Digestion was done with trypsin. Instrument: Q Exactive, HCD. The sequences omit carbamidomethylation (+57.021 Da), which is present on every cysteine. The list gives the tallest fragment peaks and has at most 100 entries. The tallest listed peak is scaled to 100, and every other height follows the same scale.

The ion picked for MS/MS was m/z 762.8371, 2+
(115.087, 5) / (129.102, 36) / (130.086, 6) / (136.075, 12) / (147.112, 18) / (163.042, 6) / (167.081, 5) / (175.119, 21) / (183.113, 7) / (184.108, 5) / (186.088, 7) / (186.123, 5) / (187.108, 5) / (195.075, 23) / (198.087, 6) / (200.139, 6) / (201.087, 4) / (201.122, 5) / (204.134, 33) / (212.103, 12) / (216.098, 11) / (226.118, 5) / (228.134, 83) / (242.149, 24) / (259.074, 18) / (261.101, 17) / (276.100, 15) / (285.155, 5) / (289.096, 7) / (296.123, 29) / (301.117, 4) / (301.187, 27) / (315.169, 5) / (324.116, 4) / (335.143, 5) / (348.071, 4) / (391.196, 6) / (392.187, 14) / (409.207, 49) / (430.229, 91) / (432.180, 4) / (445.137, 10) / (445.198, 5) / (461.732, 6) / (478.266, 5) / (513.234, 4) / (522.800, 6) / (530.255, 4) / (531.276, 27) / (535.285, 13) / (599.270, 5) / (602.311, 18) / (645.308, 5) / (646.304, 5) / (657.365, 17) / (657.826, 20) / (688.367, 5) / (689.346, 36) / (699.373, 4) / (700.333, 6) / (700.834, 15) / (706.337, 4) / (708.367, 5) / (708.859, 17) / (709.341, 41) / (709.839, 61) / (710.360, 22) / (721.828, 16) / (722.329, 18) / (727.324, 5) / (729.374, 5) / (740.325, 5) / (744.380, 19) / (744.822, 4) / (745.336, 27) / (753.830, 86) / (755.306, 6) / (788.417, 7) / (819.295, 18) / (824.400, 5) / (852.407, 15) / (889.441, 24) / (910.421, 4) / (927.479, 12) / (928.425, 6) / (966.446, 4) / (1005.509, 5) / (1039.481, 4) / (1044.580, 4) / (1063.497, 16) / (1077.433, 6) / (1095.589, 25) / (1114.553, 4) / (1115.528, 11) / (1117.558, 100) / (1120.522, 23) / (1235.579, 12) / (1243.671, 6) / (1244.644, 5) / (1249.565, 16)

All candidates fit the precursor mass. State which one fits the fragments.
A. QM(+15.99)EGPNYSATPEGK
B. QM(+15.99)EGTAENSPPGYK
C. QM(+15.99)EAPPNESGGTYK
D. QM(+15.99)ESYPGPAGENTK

Candidate A, QM(+15.99)EGPNYSATPEGK. Counting the matched b and y ions gives 12 for A, 5 for B, 4 for C and 4 for D.

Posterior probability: 99%
Annotation: 129.102 -> y1-18, 130.086 -> y1-17, 136.075 -> immonium Y, 147.112 -> y1, 186.123 -> y2-18, 187.108 -> y2-17, 204.134 -> y2, 212.103 -> b2-64, 259.074 -> b2-17, 276.100 -> b2, 315.169 -> y3-18, 430.229 -> y4, 445.137 -> b4-17, 531.276 -> y5, 602.311 -> y6, 689.346 -> y7, 753.830 -> precursor-18^2, 819.295 -> b7-17, 852.407 -> y8, 966.446 -> y9, 1063.497 -> y10, 1077.433 -> b10-18, 1120.522 -> y11, 1249.565 -> y12